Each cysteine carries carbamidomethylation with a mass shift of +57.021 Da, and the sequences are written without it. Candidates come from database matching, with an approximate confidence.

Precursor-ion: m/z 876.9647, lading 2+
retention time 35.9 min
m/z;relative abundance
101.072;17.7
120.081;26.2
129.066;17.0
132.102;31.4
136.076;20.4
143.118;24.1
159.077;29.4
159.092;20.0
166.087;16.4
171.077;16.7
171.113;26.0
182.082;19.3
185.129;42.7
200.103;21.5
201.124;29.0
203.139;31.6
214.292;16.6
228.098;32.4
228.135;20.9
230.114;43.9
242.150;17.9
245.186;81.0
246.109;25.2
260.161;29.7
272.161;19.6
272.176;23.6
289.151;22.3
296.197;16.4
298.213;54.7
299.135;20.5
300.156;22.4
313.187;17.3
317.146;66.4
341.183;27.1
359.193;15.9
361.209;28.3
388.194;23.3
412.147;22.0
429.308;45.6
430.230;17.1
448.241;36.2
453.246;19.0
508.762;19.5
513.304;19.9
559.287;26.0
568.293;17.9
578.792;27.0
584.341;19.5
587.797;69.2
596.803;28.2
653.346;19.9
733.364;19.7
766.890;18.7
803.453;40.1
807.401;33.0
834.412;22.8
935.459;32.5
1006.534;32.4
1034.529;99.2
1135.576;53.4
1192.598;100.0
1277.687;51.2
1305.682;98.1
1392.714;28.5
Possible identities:
- SGSRPTFTTVTGISTGAL [confident, 99%]
Elemental formula: C75H125N21O27 | Precursor error: +5.4 ppm | Share of listed intensity explained: 67% | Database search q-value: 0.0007 | Measured neutral mass: 1751.915 Da
Labelled peaks: {"b12": 1192.598, "b10": 1034.529, "b13": 1305.682, "b12-H2O 2+": 587.797, "int(STGA)": 317.146, "b11": 1135.576, "a13": 1277.687, "int(TGA)": 230.114, "y2-H2O": 185.129, "y5": 448.241, "b9": 935.459, "int(STG-H2O)": 228.098, "a10": 1006.534, "y2": 203.139, "y1": 132.102, "y3": 260.161, "int(TG)": 159.077, "int(TV)": 201.124, "b14": 1392.714, "y4": 361.209, "b12 2+": 596.803, "imm. F": 120.081, "int(GI)": 171.113, "b11-H2O 2+": 559.287, "int(STG)": 246.109, "int(GI-CO)": 143.118, "b4": 388.194, "b8": 834.412, "b13 2+": 653.346, "b7": 733.364, "int(TGI)": 272.161, "b10-H2O 2+": 508.762, "b16-H2O 2+": 766.890, "b11 2+": 568.293, "y3-H2O": 242.150, "int(GA-CO)": 101.072, "y5-H2O": 430.230, "int(GA)": 129.066, "int(TVTG)": 359.193}

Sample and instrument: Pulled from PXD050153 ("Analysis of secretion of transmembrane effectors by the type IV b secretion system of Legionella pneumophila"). The sample derives from Legionella pneumophila. The digestion used trypsin. MS2 spectra: HCD, acquired on Q Exactive.